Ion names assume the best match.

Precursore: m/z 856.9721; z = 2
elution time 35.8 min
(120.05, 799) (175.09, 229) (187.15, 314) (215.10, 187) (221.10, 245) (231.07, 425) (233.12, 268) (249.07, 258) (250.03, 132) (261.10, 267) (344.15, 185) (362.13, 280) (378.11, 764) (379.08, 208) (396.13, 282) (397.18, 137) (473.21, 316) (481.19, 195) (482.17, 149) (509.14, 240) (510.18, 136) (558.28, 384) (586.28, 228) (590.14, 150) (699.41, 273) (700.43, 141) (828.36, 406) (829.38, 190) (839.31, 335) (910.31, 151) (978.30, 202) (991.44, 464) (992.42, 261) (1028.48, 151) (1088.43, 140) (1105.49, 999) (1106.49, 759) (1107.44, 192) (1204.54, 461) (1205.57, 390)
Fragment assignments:
175.09,y1
473.21,y4
586.28,y5
699.41,y6
828.36,y7
991.44,y8
1105.49,y9
1204.54,y10
249.07,b2
396.13,b3
509.14,b4
1088.43,y9-NH3
231.07,b2-H2O
378.11,b3-H2O
590.14,b5-H2O
221.10,a2
481.19,a4
379.08,b3-H2O 13C
700.43,y6 13C
829.38,y7 13C
992.42,y8 13C
1106.49,y9 13C
1205.57,y10 13C
Candidate: FTFLVNYELINAIR
Confidence in the match: 0.99
Not ruled out: none found
Chemical formula: C82H125N19O21 | Matched intensity: 65% | Bond coverage: 10 of 13 | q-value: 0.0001 | Protein match: GH01794p (Rcd5, Q9VZJ3) | Precursor neutral mass: 1711.930 Da

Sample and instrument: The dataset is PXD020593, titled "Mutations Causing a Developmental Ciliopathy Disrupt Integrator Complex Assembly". The study covers Drosophila melanogaster and Homo sapiens. Digestion was done with trypsin. What were the spectra measured on? Orbitrap Fusion. The fragment scans are low resolution (about ±0.5 m/z).